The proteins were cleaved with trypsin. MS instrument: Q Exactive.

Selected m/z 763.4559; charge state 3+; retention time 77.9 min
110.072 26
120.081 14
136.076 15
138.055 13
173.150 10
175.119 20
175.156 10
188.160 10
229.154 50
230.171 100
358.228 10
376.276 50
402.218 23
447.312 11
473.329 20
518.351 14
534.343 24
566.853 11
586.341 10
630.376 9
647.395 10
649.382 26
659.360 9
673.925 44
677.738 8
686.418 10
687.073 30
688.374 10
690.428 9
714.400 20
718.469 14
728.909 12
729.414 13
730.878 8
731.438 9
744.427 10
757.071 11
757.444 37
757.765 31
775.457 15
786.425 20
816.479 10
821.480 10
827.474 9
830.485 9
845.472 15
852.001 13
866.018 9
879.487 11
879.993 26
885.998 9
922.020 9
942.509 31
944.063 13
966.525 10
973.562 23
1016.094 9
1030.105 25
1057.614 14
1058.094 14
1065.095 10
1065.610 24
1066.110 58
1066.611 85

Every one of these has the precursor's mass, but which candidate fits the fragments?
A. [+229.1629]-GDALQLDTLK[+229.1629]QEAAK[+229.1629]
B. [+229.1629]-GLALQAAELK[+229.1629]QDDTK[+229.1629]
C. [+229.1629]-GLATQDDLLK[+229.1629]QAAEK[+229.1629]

Candidate A, [+229.1629]-GDALQLDTLK[+229.1629]QEAAK[+229.1629].

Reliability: 0.99
Ion assignments: tag ion (230.171), y1 (376.276), y8++ (673.925), b10++ (757.444), p-NH3+++ (757.765), b7 (942.509), b2 (402.218), b5 (714.400), y5 (775.457), y3 (518.351), y11++ (852.001), y13++ (944.063), y6++ (566.853), y2 (447.312), b4 (586.341), b11++ (821.480), y4 (647.395), y4-NH3 (630.376), y9++ (731.438), b6 (827.474), b12++ (885.998)